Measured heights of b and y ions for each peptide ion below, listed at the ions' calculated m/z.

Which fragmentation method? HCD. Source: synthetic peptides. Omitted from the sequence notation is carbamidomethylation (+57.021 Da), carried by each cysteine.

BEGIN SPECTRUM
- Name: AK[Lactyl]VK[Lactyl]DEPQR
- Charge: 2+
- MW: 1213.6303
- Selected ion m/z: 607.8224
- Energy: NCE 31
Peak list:
pic 175.119 / 177 <y1>
pic 272.160 / 907 <b2>
pic 303.178 / 28 <y2>
pic 371.229 / 253 <b3>
pic 400.230 / 369 <y3>
pic 422.712 / 45 <y6++>
pic 472.246 / 117 <y7++>
pic 529.273 / 294 <y4>
pic 571.345 / 57 <b4>
pic 572.304 / 122 <y8++>
pic 644.300 / 390 <y5>
pic 686.372 / 23 <b5>
pic 815.415 / 17 <b6>
pic 844.416 / 659 <y6>
pic 912.467 / 1 <b7>
pic 943.484 / 999 <y7>
pic 1040.526 / 6 <b8>
pic 1143.600 / 2 <y8>
END SPECTRUM

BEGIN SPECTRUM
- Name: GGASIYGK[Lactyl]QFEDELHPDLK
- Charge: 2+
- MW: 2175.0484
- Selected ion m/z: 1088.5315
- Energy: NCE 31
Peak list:
pic 115.050 / 8 <b2>
pic 147.113 / 157 <y1>
pic 186.087 / 108 <b3>
pic 260.197 / 578 <y2>
pic 273.119 / 553 <b4>
pic 375.224 / 186 <y3>
pic 386.203 / 380 <b5>
pic 472.277 / 999 <y4>
pic 549.267 / 62 <b6>
pic 606.288 / 142 <b7>
pic 609.336 / 452 <y5>
pic 722.420 / 4 <y6>
pic 785.891 / 19 <y12++>
pic 806.404 / 68 <b8>
pic 814.402 / 51 <y13++>
pic 851.462 / 103 <y7>
pic 895.933 / 19 <y14++>
pic 934.463 / 20 <b9>
pic 966.489 / 55 <y8>
pic 1081.531 / 144 <b10>
pic 1095.532 / 192 <y9>
pic 1210.574 / 20 <b11>
pic 1242.600 / 24 <y10>
pic 1370.659 / 77 <y11>
pic 1570.775 / 16 <y12>
pic 1627.796 / 54 <y13>
pic 1704.786 / 51 <b15>
pic 1790.859 / 30 <y14>
END SPECTRUM

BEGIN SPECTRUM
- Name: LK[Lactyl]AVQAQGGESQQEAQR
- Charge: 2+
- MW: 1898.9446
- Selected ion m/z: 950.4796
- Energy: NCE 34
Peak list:
pic 175.119 / 131 <y1>
pic 303.178 / 61 <y2>
pic 314.207 / 679 <b2>
pic 374.215 / 186 <y3>
pic 385.245 / 999 <b3>
pic 484.313 / 161 <b4>
pic 503.257 / 58 <y4>
pic 612.372 / 49 <b5>
pic 631.316 / 105 <y5>
pic 683.409 / 75 <b6>
pic 759.374 / 64 <y6>
pic 846.406 / 278 <y7>
pic 975.449 / 65 <y8>
pic 1032.470 / 212 <y9>
pic 1089.492 / 827 <y10>
pic 1217.551 / 436 <y11>
pic 1288.588 / 839 <y12>
pic 1416.646 / 675 <y13>
pic 1515.715 / 324 <y14>
pic 1586.752 / 352 <y15>
END SPECTRUM

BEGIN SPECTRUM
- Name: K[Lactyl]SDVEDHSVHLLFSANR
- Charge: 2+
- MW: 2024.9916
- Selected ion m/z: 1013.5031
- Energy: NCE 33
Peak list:
pic 175.119 / 330 <y1>
pic 288.155 / 183 <b2>
pic 360.199 / 163 <y3>
pic 403.182 / 365 <b3>
pic 447.231 / 298 <y4>
pic 502.251 / 128 <b4>
pic 594.299 / 395 <y5>
pic 640.847 / 265 <y11++>
pic 698.360 / 145 <y12++>
pic 707.383 / 507 <y6>
pic 812.416 / 235 <y14++>
pic 820.468 / 572 <y7>
pic 869.929 / 160 <y15++>
pic 883.379 / 166 <b7>
pic 957.526 / 999 <y8>
pic 970.411 / 255 <b8>
pic 1056.595 / 514 <y9>
pic 1143.627 / 692 <y10>
pic 1206.539 / 249 <b10>
pic 1280.686 / 750 <y11>
pic 1395.713 / 226 <y12>
pic 1524.755 / 179 <y13>
END SPECTRUM

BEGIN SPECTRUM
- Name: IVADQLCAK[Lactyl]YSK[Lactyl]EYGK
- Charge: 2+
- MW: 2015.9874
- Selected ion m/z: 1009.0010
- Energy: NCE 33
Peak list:
pic 147.113 / 461 <y1>
pic 204.134 / 443 <y2>
pic 213.160 / 781 <b2>
pic 284.197 / 275 <b3>
pic 367.198 / 598 <y3>
pic 399.224 / 223 <b4>
pic 496.240 / 405 <y4>
pic 527.282 / 279 <b5>
pic 696.356 / 349 <y5>
pic 783.388 / 999 <y6>
pic 946.452 / 912 <y7>
pic 1146.568 / 243 <y8>
pic 1217.605 / 704 <y9>
END SPECTRUM

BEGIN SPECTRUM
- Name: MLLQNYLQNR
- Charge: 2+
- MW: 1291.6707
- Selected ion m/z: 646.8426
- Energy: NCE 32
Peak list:
pic 175.119 / 313 <y1>
pic 245.132 / 999 <b2>
pic 289.162 / 176 <y2>
pic 358.216 / 117 <b3>
pic 417.220 / 189 <y3>
pic 530.305 / 282 <y4>
pic 581.322 / 35 <y9++>
pic 600.317 / 54 <b5>
pic 693.368 / 435 <y5>
pic 807.411 / 763 <y6>
pic 935.469 / 743 <y7>
pic 1048.553 / 460 <y8>
pic 1118.566 / 64 <b9>
pic 1161.637 / 106 <y9>
END SPECTRUM

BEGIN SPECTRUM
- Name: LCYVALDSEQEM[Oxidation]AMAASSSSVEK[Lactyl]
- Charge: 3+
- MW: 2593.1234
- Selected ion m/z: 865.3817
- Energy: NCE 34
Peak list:
pic 110.071 / 999 <y1++>
pic 795.373 / 378 <y7>
pic 880.372 / 383 <y16++>
pic 1029.946 / 999 <y19++>
pic 1079.480 / 303 <y20++>
pic 1161.012 / 839 <y21++>
pic 1241.027 / 474 <y22++>
END SPECTRUM

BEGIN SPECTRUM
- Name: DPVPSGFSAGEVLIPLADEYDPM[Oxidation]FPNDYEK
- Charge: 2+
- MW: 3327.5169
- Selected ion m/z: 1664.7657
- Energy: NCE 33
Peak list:
pic 213.087 / 212 <b2>
pic 312.155 / 213 <b3>
pic 439.219 / 145 <y3>
pic 700.330 / 135 <b7>
pic 765.341 / 999 <y6>
pic 858.399 / 94 <b9>
pic 912.410 / 310 <y7>
pic 1044.463 / 156 <b11>
pic 1093.504 / 650 <y18++>
pic 1143.532 / 129 <b12>
pic 1156.498 / 863 <y9>
pic 1256.616 / 109 <b13>
END SPECTRUM

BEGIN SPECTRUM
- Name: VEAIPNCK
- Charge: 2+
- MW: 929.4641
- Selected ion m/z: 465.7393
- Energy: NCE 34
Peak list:
pic 147.113 / 164 <y1>
pic 229.118 / 440 <b2>
pic 259.623 / 32 <y4++>
pic 300.155 / 253 <b3>
pic 307.143 / 265 <y2>
pic 416.205 / 57 <y7++>
pic 421.186 / 111 <y3>
pic 518.239 / 999 <y4>
pic 631.323 / 62 <y5>
pic 702.360 / 130 <y6>
pic 831.403 / 51 <y7>
END SPECTRUM

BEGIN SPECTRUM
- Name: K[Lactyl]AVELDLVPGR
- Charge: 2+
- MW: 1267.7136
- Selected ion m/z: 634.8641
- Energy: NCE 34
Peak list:
pic 175.119 / 192 <y1>
pic 232.140 / 27 <y2>
pic 271.176 / 17 <y5++>
pic 272.160 / 583 <b2>
pic 307.181 / 7 <b5++>
pic 329.193 / 936 <y3>
pic 371.229 / 604 <b3>
pic 428.262 / 212 <y4>
pic 500.271 / 154 <b4>
pic 541.346 / 528 <y5>
pic 613.356 / 30 <b5>
pic 656.373 / 490 <y6>
pic 728.383 / 64 <b6>
pic 769.457 / 573 <y7>
pic 841.467 / 30 <b7>
pic 898.499 / 879 <y8>
pic 997.568 / 999 <y9>
pic 1068.605 / 406 <y10>
END SPECTRUM

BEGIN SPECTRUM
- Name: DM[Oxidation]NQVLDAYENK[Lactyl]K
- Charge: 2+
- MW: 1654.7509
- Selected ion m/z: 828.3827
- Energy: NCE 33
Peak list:
pic 147.113 / 68 <y1>
pic 263.070 / 528 <b2>
pic 347.229 / 279 <y2>
pic 377.113 / 192 <b3>
pic 461.272 / 373 <y3>
pic 505.171 / 453 <b4>
pic 590.314 / 270 <y4>
pic 604.240 / 203 <b5>
pic 717.324 / 18 <b6>
pic 753.378 / 297 <y5>
pic 824.415 / 417 <y6>
pic 903.388 / 17 <b8>
pic 939.442 / 597 <y7>
pic 1052.526 / 999 <y8>
pic 1066.451 / 7 <b9>
pic 1151.594 / 485 <y9>
pic 1279.653 / 70 <y10>
pic 1393.696 / 128 <y11>
END SPECTRUM